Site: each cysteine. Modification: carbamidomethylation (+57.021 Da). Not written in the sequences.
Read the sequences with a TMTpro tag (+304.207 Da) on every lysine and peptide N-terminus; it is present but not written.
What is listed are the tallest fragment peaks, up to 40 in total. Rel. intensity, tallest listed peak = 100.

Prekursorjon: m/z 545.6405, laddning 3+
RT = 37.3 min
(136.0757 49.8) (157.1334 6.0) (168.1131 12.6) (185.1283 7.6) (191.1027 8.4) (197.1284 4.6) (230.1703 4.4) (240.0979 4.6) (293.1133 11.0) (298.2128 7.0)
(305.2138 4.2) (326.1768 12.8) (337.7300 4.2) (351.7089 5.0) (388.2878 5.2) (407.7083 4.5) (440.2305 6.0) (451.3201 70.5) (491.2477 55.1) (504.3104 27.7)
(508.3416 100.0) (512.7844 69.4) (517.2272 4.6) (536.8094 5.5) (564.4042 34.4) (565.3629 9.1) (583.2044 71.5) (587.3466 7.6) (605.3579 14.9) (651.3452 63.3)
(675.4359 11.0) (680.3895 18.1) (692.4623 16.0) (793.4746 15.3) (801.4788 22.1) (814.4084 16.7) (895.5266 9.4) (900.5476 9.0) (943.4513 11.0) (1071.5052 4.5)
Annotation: 451.3201 [y1 +K], 564.4042 [y2 +L], 692.4623 [y3 +Q], 504.3104 [b3 +AAG], 651.3452 [b4 +M[Oxidation]], 814.4084 [b5 +Y], 943.4513 [b6 +E], 1071.5052 [b7 +Q], 675.4359 [y3-NH3], 587.3466 [b4-CH4SO], 136.0757 [imm(Y)], 305.2138 [cleaved tag]
Proposed sequence: AAGM[Oxidation]YEQLK 0.99
Elemental formula: C60[13C]14H121N13[15N]4O21S
Precursor error: +0.1 ppm
Share of listed intensity explained: 38%
Backbone bonds with an ion: 6 of 8
Species: Mus musculus
Precursor neutral mass: 1633.900 Da
Order not fixed by the main ion series: A1-G3

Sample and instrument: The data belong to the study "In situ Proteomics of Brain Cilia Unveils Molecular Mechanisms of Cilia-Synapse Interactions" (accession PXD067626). The sample derives from Mus musculus. Experimental condition: extract: streptavidin-enriched biotinylated proteins; fraction: fraction 5. Digestion of the proteins employed trypsin. These are HCD spectra.